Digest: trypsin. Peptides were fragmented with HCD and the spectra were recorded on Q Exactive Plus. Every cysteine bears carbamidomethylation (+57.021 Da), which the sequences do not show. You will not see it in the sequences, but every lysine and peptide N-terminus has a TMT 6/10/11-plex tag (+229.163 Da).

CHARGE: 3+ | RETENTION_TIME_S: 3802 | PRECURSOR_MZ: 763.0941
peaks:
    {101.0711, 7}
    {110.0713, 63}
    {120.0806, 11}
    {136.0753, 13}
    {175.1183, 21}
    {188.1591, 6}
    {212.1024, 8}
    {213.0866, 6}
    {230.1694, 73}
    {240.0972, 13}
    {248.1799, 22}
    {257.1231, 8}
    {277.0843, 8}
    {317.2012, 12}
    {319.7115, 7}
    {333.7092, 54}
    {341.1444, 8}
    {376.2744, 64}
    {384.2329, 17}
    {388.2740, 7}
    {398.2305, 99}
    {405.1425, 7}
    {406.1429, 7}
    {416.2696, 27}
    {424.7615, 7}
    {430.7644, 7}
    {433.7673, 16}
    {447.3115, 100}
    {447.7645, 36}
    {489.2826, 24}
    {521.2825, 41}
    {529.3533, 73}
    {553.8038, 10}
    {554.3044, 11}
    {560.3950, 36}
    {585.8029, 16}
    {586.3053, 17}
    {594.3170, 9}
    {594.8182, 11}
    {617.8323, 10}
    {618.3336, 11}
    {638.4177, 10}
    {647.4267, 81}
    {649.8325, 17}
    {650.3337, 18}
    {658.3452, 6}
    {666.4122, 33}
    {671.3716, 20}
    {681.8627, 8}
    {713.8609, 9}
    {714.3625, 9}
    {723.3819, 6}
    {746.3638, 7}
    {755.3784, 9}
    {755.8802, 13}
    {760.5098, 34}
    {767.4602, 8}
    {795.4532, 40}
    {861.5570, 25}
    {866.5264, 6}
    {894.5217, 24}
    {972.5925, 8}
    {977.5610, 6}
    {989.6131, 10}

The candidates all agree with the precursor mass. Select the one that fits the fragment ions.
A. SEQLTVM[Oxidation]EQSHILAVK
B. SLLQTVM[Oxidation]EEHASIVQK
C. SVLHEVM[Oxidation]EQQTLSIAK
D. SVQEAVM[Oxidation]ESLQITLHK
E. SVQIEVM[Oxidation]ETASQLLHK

Choice C, SVLHEVM[Oxidation]EQQTLSIAK.

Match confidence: almost certain, 99%
Ion assignments:
- 376.2744: y1 +K
- 447.3115: y2 +A
- 560.3950: y3 +I
- 647.4267: y4 +S
- 760.5098: y5 +L
- 861.5570: y6 +T
- 989.6131: y7 +Q
- 317.2012: b1 +S
- 416.2696: b2 +V
- 529.3533: b3 +L
- 666.4122: b4 +H
- 333.7092: b4^2
- 795.4532: b5 +E
- 398.2305: b5^2
- 894.5217: b6 +V
- 447.7645: b6^2
- 521.2825: b7^2 +M[Oxidation]
- 585.8029: b8^2 +E
- 649.8325: b9^2 +Q
- 713.8609: b10^2 +Q
- 972.5925: y7-NH3
- 977.5610: b7-CH4SO
- 755.3784: b11-H2O^2
- 388.2740: a2
- 638.4177: a4
- 767.4602: a5
- 866.5264: a6
- 257.1231: QQ internal
- 277.0843: M[Oxidation]E internal
- 405.1425: M[Oxidation]EQ internal
- 101.0711: Q immonium
- 110.0713: H immonium
- 230.1694: tag ion
- 586.3053: b8^2+i
- 650.3337: b9^2+i
- 714.3625: b10^2+i
- 755.8802: b11-H2O^2+i